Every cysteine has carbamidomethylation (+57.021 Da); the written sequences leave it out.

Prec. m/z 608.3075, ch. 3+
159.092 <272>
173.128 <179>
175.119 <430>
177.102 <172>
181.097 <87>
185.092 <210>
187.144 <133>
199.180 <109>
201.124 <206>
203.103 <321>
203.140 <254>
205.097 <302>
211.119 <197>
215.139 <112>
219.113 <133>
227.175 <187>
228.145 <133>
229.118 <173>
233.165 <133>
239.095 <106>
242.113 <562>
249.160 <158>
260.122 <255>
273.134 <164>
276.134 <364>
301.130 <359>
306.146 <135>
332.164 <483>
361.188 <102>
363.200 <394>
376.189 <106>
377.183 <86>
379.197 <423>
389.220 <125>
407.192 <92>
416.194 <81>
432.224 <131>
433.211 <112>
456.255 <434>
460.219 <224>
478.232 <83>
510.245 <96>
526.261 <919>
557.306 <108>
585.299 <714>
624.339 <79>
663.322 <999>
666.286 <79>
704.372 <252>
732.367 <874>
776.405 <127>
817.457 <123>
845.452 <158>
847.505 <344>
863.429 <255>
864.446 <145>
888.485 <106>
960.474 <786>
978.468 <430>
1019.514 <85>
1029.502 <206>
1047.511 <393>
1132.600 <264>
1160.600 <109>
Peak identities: 175.119 y1 +R | 363.200 y3 +ST | 526.261 y4 +Y | 663.322 y5 +H | 332.164 y5^2 | 776.405 y6 +I | 432.224 y7^2 +S | 978.468 y8 +D | 228.145 b2 +AR | 456.255 b4 +LD | 585.299 b5 +E | 732.367 b6 +F | 845.452 b7 +I | 960.474 b8 +D | 1047.511 b9 +S | 1160.600 b10 +I | 211.119 b2-NH3 | 1029.502 b9-H2O | 557.306 a5 | 704.372 a6 | 817.457 a7 | 1019.514 a9 | 1132.600 a10 | 173.128 internal SI-CO | 201.124 internal SI | 229.118 internal LD | 273.134 internal HY-CO | 301.130 internal HY | 376.189 internal FID
Peptide: ARLDEFIDSIHYSTR
Probability: 99%
PTMs: none
Chemical formula: C80H123N23O26
Monoisotopic mass: 1821.9010 Da
Precursor mass error: -0.2 ppm
Bond coverage: 11 of 14
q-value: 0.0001
Protein's organism: Madurella mycetomatis
Precursor neutral mass: 1821.901 Da

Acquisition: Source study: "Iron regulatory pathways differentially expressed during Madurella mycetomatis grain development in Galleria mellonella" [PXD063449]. Sample origin: Madurella mycetomatis. Sample conditions: strain: MM55; material: mycelia; treatment: iron limitation; time: 7 days; medium: iron-deplete yeast nitrogen base with glucose and glutamine, pH 6.5; extract: SDS lysate, FASP tryptic digest. The peptides come from proteins digested with trypsin. Fragmentation: HCD; instrument: Q Exactive.